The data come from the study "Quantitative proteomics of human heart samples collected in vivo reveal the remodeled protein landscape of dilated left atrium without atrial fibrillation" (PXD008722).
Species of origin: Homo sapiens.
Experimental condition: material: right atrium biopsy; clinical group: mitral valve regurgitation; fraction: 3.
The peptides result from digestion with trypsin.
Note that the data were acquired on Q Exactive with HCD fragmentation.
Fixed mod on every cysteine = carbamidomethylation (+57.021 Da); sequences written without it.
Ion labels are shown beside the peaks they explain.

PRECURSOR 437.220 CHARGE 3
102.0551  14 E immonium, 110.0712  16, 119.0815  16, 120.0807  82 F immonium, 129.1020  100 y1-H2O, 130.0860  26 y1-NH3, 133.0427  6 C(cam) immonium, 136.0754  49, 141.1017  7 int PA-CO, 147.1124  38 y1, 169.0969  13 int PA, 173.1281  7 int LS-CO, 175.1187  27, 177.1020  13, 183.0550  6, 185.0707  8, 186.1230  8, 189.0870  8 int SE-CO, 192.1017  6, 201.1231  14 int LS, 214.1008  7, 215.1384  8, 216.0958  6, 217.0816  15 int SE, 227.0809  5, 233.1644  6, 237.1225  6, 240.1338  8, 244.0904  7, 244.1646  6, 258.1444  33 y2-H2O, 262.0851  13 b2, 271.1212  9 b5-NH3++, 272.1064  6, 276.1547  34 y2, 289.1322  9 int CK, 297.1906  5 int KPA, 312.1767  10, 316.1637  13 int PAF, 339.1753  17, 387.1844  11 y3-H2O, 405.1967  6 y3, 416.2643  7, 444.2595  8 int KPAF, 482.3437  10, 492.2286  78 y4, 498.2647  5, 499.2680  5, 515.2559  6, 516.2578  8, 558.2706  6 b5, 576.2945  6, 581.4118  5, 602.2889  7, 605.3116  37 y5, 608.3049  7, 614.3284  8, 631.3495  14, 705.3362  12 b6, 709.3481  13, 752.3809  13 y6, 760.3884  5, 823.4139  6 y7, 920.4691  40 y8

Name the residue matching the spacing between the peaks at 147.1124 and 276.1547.
Between the peaks lies a gap of 129.0423, matching glutamate (E), for which the residue mass is 129.0426.

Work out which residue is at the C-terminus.
K = lysine.

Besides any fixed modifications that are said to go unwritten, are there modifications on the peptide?
No modification to report.

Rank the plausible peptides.
1. TCKPAFLSEEK, probability 0.99

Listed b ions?
b2, b5 and b6.

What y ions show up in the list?
y1, y2, y3, y4, y5, y6, y7 and y8.

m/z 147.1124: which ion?
m/z 147.1124 = y1; the last residue (K), charge 1+.